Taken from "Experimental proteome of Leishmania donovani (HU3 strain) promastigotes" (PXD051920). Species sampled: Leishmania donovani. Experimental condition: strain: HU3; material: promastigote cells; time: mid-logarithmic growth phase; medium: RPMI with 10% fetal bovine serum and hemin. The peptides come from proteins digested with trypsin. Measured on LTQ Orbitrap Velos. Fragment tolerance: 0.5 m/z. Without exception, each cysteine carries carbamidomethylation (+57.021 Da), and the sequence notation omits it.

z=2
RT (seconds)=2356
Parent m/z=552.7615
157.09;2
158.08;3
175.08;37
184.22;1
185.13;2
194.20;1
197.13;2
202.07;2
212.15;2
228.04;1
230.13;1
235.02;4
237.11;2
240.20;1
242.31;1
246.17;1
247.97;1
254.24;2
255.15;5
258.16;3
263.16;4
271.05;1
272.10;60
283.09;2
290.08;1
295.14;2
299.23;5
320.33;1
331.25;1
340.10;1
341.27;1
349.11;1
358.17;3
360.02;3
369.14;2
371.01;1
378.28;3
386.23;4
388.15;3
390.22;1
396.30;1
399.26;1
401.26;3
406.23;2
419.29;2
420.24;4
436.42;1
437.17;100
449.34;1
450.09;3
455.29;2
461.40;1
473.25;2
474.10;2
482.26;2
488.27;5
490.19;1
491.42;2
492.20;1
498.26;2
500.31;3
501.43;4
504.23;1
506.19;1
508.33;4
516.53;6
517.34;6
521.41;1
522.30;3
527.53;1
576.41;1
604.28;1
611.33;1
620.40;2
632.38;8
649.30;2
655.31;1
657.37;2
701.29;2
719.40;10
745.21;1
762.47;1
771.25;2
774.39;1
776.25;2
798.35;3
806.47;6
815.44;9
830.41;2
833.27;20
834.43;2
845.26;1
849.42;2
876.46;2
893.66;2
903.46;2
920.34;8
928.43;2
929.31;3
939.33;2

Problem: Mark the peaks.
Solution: y1 at 175.08, y2 at 272.10, y4 at 501.43, y5 at 632.38, y6 at 719.40, y7 at 806.47, y8 at 920.34, b3 at 299.23, b4 at 386.23, b5 at 473.25, b8 at 833.27, y1-NH3 at 158.08, y2-NH3 at 255.15, y8-NH3 at 903.46, b5-H2O at 455.29, b8-H2O at 815.44, a4 at 358.17, b8 iso1 at 834.43

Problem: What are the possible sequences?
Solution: ALNSSMNDPR, 99%

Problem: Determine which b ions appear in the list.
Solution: b3, b4, b5 and b8.

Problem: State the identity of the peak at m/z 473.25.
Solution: The peak at m/z 473.25 is the ion b5, which here means the first 5 residues (ALNSS), charge 1+.

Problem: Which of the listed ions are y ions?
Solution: y1, y2, y4, y5, y6, y7 and y8.